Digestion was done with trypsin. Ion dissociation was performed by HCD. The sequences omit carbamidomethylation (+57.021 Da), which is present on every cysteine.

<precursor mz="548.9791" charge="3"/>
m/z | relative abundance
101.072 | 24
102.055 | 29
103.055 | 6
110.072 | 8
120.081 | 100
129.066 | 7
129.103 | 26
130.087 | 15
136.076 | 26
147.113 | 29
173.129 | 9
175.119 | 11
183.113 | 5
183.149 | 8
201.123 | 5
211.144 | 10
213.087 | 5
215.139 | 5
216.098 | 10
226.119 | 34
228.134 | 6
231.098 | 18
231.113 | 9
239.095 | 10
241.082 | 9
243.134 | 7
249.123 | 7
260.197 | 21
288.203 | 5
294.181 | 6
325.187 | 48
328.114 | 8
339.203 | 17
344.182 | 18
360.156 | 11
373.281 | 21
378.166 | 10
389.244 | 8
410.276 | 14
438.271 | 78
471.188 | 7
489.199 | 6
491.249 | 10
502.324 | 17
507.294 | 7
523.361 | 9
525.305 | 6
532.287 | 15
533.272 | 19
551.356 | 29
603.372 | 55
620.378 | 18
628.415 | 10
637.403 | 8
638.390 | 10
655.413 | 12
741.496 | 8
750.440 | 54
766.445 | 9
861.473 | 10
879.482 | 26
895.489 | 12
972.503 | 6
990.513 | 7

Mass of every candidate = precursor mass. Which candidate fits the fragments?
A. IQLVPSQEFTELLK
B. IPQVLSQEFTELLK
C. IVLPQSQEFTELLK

Best fit: B
Count the b and y ions that match: 11 for A, 14 for B and 11 for C.

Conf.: secure, 98%
Labelled peaks:
mz,ion
120.081,immonium F
438.271,b(4)
603.372,y(5)
750.440,y(6)
325.187,PQV internal
226.119,PQ internal
102.055,immonium E
147.113,y(1)
551.356,b(5)
129.103,y(1)-H2O
879.482,y(7)
101.072,immonium Q
260.197,y(2)
373.281,y(3)
620.378,b(6)-H2O
344.182,TEL internal
231.098,TE internal
502.324,y(4)
339.203,b(3)
130.087,y(1)-NH3
410.276,a(4)
895.489,b(8)
360.156,EFT-H2O internal
216.098,SQ internal
378.166,EFT internal
491.249,FTEL internal
861.473,y(7)-H2O
211.144,b(2)
638.390,b(6)
766.445,b(7)
523.361,a(5)
173.129,LS-CO internal
231.113,FT-H2O internal
183.149,a(2)
243.134,EL internal
249.123,FT internal
990.513,y(8)-NH3
525.305,PQVLS internal
228.134,QV internal
183.113,LS-H2O internal
201.123,LS internal
215.139,EL-CO internal
213.087,TE-H2O internal